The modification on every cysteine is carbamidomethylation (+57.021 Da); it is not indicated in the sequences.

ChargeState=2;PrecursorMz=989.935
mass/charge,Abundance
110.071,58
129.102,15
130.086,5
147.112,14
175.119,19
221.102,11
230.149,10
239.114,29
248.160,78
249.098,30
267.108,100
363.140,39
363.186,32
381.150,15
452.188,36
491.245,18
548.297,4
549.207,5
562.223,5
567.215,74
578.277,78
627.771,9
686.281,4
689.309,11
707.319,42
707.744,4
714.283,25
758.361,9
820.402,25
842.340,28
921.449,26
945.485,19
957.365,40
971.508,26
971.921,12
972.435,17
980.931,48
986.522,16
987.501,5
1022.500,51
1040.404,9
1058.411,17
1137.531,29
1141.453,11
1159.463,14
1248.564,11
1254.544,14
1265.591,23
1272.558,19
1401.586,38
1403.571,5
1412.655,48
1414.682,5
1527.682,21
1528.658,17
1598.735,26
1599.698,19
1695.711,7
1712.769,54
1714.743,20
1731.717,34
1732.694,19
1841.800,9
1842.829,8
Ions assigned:
| m/z | ion |
|---|---|
| 267.108 | b2 |
| 578.277 | y5 |
| 248.160 | y2 |
| 567.215 | b5 |
| 110.071 | immonium H |
| 1712.769 | y15 |
| 1022.500 | y9 |
| 980.931 | parent-H2O++ |
| 1412.655 | y12 |
| 707.319 | y6 |
| 957.365 | b8 |
| 363.140 | b3-H2O |
| 1401.586 | b12 |
| 452.188 | b4 |
| 1731.717 | b15 |
| 363.186 | y3 |
| 249.098 | b2-H2O |
| 239.114 | a2 |
| 1137.531 | y10 |
| 842.340 | b7 |
| 921.449 | y8 |
| 820.402 | y7 |
| 714.283 | b6 |
| 1265.591 | y11 |
| 1527.682 | y13 |
| 1272.558 | b11 |
| 491.245 | y4 |
| 1058.411 | b9 |
| 381.150 | b3 |
| 129.102 | y1-H2O |
| 1254.544 | b11-H2O |
| 1159.463 | b10 |
| 147.112 | y1 |
| 1141.453 | b10-H2O |
| 1248.564 | y11-NH3 |
| 689.309 | y6-H2O |
| 230.149 | y2-H2O |
| 1841.800 | y16 |
| 1040.404 | b9-H2O |
| 627.771 | b11-H2O++ |
| 130.086 | y1-NH3 |
| 549.207 | b5-H2O |
Peptide call: HENADFQDTTLESQDTK
Confidence: 99%
Calculated mass: 1977.8552 Da; Backbone bonds with an ion: 16 of 16; Source protein: Tumor necrosis factor ligand superfamily member 11 (TNFSF11, O14788); Location: 94-110; Protein's organism: Homo sapiens; Precursor neutral mass: 1977.855 Da; Order not shown by the fragments: none

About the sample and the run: The sample is from Homo sapiens. Precursors were fragmented using HCD.